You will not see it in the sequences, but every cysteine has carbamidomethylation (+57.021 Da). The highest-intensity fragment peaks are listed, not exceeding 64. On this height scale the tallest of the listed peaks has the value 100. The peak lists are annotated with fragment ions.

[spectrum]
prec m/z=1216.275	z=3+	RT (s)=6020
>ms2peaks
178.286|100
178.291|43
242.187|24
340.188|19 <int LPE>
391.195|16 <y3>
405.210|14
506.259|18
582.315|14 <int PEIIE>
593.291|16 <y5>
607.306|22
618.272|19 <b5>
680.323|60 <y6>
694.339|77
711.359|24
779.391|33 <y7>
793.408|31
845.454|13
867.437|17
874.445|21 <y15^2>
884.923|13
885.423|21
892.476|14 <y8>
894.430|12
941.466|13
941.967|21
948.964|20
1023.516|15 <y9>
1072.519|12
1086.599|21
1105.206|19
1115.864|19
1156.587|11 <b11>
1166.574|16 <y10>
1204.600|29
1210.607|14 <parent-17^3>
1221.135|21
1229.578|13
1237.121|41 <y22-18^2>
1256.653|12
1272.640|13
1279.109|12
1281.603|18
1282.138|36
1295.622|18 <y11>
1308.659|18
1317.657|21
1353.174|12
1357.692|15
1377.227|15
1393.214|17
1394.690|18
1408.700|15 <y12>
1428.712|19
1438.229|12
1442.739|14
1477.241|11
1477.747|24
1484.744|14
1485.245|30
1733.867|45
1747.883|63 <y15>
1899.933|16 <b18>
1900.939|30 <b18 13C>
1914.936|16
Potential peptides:
- TLGCWPLTGAVESNAQTLPEIIEE(+14.02)MLVSTTSER - outside chance, 35%
Observed mass: 3645.803 Da

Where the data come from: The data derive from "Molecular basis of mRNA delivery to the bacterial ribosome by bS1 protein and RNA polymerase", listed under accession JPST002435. Origin (species): Escherichia coli. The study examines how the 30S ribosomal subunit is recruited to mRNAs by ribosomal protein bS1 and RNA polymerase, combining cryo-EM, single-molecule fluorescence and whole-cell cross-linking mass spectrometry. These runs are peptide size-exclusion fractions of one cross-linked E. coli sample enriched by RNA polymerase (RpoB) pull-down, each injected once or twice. Proteolysis was carried out with trypsin. Note that the data were acquired on Orbitrap Fusion Lumos with HCD fragmentation.